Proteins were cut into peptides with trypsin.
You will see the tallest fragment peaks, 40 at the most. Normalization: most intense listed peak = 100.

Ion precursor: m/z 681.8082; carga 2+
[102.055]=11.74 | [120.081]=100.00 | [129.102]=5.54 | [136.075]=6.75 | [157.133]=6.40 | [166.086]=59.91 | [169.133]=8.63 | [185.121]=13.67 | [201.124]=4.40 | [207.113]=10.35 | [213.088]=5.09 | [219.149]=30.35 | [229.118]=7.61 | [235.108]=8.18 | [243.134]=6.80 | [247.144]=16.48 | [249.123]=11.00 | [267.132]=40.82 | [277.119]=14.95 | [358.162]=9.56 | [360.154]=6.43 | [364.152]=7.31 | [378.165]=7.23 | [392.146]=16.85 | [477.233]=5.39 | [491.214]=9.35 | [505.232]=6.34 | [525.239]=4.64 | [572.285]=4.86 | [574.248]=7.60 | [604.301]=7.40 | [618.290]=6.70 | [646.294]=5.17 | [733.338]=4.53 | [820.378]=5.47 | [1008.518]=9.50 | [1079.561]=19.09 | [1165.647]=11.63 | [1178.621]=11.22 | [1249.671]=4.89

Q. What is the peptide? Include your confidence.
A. VFEDLESFETF
How sure: 99%

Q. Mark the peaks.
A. 166.086: y1, 267.132: y2, 247.144: b2, 491.214: b4, 604.301: b5, 733.338: b6, 820.378: b7, 249.123: y2-H2O, 378.165: y3-H2O, 525.239: y4-H2O, 219.149: a2, 201.124: int DL-CO, 207.113: int SF-CO, 229.118: int DL, 235.108: int SF, 243.134: int LE, 277.119: int FE, 358.162: int EDL, 364.152: int ESF, 392.146: int FED, 477.233: int LESF, 505.232: int FEDL, 102.055: Imm-E, 120.081: Imm-F

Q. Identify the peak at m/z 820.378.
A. m/z 820.378 is labelled b7, which refers to the first 7 residues (VFEDLES), charge 1+.

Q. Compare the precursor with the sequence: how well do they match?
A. Calculated m/z: 681.8086; error: -0.6 ppm.

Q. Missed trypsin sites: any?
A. No.

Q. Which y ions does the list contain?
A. y1 and y2.